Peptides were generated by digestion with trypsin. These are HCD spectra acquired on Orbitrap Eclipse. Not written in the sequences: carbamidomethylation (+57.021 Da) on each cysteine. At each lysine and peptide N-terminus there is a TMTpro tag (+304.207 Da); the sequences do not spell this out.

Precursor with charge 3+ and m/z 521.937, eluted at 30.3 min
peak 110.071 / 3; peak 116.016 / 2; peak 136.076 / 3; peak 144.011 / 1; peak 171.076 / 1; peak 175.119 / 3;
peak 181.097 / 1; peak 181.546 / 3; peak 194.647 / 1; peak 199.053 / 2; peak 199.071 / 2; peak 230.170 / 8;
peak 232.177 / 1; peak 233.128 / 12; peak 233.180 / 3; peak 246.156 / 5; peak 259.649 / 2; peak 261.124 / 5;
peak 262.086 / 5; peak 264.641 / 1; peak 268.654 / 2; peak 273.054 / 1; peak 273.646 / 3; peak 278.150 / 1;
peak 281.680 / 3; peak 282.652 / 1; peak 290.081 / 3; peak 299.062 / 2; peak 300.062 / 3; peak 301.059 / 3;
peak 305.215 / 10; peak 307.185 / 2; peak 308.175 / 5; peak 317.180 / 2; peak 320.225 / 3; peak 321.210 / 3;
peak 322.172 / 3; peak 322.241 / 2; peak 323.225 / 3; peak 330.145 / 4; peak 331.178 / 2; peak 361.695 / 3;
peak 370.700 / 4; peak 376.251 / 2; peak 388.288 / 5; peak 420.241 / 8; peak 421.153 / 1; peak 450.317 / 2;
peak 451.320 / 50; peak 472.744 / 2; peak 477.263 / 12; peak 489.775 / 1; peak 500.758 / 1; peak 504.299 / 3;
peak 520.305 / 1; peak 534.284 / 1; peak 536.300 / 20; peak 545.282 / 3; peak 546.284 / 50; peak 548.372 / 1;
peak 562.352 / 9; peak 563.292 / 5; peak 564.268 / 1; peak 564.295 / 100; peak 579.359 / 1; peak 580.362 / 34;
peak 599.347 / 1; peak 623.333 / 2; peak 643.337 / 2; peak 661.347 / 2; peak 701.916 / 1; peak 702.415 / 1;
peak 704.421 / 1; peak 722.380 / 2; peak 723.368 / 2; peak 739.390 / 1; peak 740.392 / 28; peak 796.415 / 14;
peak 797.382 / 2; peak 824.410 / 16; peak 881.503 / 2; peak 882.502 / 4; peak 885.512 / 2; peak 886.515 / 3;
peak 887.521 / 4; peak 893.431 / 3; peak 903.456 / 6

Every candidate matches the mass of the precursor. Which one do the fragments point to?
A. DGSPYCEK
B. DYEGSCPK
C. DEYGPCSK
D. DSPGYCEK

A.

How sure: confident, 99%
Annotated peaks: 451.320 y1 | 580.362 y2 | 740.392 y3 | 370.700 y3++ | 903.456 y4 | 500.758 y5++ | 420.241 b1 | 477.263 b2 | 564.295 b3 | 661.347 b4 | 824.410 b5 | 562.352 y2-H2O | 281.680 y2-H2O++ | 722.380 y3-H2O | 723.368 y3-NH3 | 361.695 y3-H2O++ | 564.268 y7-NH3++ | 546.284 b3-H2O | 643.337 b4-H2O | 536.300 a3 | 796.415 a5 | 233.128 int(PY-CO) | 261.124 int(PY) | 262.086 int(CE-CO) | 290.081 int(CE) | 421.153 int(PYC) | 136.076 Y immonium | 305.215 cleaved tag